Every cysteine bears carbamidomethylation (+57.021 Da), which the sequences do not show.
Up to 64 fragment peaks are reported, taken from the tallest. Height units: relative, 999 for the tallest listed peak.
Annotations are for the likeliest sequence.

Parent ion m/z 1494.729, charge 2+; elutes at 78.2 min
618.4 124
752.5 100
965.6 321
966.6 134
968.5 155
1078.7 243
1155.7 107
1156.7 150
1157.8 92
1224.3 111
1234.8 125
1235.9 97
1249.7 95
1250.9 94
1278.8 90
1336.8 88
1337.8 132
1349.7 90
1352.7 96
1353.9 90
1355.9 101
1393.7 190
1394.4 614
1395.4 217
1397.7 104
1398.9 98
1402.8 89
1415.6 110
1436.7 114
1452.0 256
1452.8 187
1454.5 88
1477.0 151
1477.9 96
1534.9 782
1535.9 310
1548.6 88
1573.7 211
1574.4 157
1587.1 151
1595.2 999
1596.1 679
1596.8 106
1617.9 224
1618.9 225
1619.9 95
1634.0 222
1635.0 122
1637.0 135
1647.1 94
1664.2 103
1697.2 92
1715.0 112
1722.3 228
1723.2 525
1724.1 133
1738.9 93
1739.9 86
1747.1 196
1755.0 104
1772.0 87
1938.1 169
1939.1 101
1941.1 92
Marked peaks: {"y5+": 618.4, "y8+": 965.6, "y9+": 1078.7, "y11+": 1234.8, "y12+": 1349.7, "y13+": 1477.9, "y14+": 1534.9, "y15+": 1634.0, "y16+": 1747.1, "b17+": 1755.0, "b13-H2O+": 1337.8, "b14-H2O+": 1436.7, "y11+ isotope": 1235.9, "y14+ isotope": 1535.9, "y15+ isotope": 1635.0}
Top hit: EAGYVGAGTCEFLVGQDGVISFLEVNTR (90%)
Mods: only the fixed ones; Share of listed intensity explained: 26%; Observed mass: 2987.443 Da; Residues the ladder does not order: E1-F12, G18-V19, S21-L23, E24-R28

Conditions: Sample from Cutibacterium granulosum DSM 20700. Proteins were subjected to digestion with trypsin. Recorded with CID fragmentation (instrument: Orbitrap Fusion Lumos). Fragment tolerance: 0.5 m/z.